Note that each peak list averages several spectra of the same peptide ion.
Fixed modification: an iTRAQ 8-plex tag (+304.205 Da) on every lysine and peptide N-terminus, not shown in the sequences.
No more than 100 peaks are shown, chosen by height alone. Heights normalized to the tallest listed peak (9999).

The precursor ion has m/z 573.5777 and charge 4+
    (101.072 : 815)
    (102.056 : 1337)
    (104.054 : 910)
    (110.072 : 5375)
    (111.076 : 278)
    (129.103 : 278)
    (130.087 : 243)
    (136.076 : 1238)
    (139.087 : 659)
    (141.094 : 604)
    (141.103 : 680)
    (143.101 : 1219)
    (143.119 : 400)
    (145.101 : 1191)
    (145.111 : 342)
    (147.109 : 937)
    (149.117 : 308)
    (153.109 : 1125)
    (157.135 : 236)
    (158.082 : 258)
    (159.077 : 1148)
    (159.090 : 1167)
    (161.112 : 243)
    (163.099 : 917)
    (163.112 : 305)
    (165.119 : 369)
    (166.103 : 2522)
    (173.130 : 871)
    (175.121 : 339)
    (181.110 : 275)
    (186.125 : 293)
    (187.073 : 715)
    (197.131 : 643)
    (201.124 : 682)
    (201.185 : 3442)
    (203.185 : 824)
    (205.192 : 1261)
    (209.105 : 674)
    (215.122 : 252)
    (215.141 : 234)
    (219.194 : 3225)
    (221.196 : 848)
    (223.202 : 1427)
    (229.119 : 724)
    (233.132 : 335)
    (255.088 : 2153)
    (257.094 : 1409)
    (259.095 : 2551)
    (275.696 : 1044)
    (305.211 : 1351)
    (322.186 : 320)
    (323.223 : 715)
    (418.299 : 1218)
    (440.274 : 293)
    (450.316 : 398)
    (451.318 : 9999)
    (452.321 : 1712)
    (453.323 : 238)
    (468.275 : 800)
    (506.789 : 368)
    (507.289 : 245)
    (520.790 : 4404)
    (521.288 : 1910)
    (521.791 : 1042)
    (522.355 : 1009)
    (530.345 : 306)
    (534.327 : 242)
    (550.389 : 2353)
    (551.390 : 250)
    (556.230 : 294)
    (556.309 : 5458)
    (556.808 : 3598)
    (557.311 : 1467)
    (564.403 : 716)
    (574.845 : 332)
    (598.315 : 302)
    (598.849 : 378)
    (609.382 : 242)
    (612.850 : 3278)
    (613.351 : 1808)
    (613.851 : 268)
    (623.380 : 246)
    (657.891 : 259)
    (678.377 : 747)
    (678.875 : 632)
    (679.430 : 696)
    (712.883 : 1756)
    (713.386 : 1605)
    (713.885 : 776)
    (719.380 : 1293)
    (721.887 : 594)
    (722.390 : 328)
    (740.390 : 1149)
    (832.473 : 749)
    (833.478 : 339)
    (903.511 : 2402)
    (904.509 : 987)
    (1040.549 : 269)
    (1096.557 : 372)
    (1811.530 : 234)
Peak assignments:
ion	m/z
M immonium	104.054
H immonium	110.072
H immonium isotope	111.076
int DA-CO	159.077
int SI-CO	173.130
int AH-CO	181.110
int DA	187.073
int SI	201.124
int AH	209.105
int DI	229.119
y2^2+	275.696
whole tag	305.211
int IAH	322.186
b1	418.299
y1	451.318
y1 isotope	452.321
y1 2nd isotope	453.323
b7^2+	520.790
b7^2+ isotope	521.288
b7^2+ 2nd isotope	521.791
y2	550.389
y2 isotope	551.390
b8^2+	556.309
b8^2+ isotope	556.808
b8^2+ 2nd isotope	557.311
b9^2+	612.850
b9^2+ isotope	613.351
b9^2+ 2nd isotope	613.851
b10^2+	678.377
b10^2+ isotope	678.875
b11-H2O^2+	712.883
b11-H2O^2+ isotope	713.386
b11-H2O^2+ 2nd isotope	713.885
b4	719.380
b11^2+	721.887
b11^2+ isotope	722.390
b5	832.473
b5 isotope	833.478
b6	903.511
b6 isotope	904.509
Peptide call: LDADIAHALMSIN(deam)AVK 99%
Modifications: deamidation on N13; Share of listed intensity explained: 59%; Bond coverage: 11 of 15; Source protein: Chorismate synthase (aroC, P12008); Organism: Escherichia coli

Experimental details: organism=Escherichia coli. For these spectra the fragmentation method was HCD.